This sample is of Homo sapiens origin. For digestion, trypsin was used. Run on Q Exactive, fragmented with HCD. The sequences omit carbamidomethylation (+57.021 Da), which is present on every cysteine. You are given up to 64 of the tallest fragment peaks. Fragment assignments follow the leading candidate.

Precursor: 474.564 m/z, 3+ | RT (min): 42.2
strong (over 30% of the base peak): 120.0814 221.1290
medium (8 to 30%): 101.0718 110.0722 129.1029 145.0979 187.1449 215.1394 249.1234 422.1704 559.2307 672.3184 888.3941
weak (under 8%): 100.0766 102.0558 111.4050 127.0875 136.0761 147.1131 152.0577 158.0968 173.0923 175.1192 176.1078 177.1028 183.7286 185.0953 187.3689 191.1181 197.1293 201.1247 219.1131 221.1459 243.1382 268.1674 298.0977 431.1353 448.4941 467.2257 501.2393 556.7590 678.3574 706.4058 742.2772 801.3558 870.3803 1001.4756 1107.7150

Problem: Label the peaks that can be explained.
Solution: 102.0558 (E immonium), 110.0722 (H immonium), 120.0814 (F immonium), 129.1029 (y1-H2O), 145.0979 (int. AT-CO), 147.1131 (y1), 173.0923 (int. AT), 187.1449 (int. TL-CO), 191.1181 (int. FA-CO), 197.1293 (int. TL-H2O), 201.1247 (int. LS), 215.1394 (int. TL), 219.1131 (int. FA), 221.1290 (a2), 249.1234 (b2), 298.0977 (int. HC), 422.1704 (y3), 467.2257 (int. SELH), 501.2393 (y8^2), 559.2307 (y4), 672.3184 (y5), 801.3558 (y6), 870.3803 (y7-H2O), 888.3941 (y7), 1001.4756 (y8)

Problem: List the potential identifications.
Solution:
1) TFATLSELHCDK: 0.99

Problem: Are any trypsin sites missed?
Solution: Count: 0.

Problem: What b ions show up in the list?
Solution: b2.

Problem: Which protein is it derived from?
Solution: Hemoglobin subunit beta (HBB, P68871), residues 85 to 96.